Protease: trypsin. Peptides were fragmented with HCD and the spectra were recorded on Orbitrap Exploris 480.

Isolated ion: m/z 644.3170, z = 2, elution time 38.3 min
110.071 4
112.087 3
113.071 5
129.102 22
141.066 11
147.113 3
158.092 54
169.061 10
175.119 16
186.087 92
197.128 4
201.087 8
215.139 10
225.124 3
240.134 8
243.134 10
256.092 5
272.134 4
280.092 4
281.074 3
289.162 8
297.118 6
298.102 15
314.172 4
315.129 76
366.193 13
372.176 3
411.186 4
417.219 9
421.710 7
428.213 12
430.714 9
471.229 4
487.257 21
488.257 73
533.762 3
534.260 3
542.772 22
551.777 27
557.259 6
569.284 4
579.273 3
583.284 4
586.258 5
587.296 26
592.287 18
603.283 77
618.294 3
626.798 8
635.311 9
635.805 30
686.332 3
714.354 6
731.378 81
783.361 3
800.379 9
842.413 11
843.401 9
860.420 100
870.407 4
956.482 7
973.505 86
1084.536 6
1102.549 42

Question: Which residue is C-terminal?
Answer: Arginine, symbol R.

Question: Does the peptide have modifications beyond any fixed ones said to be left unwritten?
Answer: None to report.

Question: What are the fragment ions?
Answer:
175.119  y1 +R
289.162  y2 +N
417.219  y3 +Q
488.257  y4 +A
603.283  y5 +D
731.378  y6 +K
366.193  y6(2+)
860.420  y7 +E
430.714  y7(2+)
973.505  y8 +L
487.257  y8(2+)
1102.549  y9 +E
551.777  y9(2+)
587.296  y10(2+) +A
186.087  b2 +NA
315.129  b3 +E
428.213  b4 +L
557.259  b5 +E
800.379  b7 +KD
272.134  y2-NH3
471.229  y4-NH3
586.258  y5-NH3
714.354  y6-NH3
842.413  y7-H2O
843.401  y7-NH3
421.710  y7-H2O(2+)
956.482  y8-NH3
1084.536  y9-H2O
542.772  y9-H2O(2+)
169.061  b2-NH3
297.118  b3-H2O
298.102  b3-NH3
411.186  b4-NH3
158.092  a2
635.311  precursor-H2O(2+)
635.805  precursor-NH3(2+)
201.087  internal-AE
215.139  internal-EL-CO
225.124  internal-EL-H2O
243.134  internal-EL
314.172  internal-AEL
372.176  internal-ELE
112.087  R-NH3 immonium

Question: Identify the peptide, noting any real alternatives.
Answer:
#1 NAELEKDAQNR (confidence 0.99)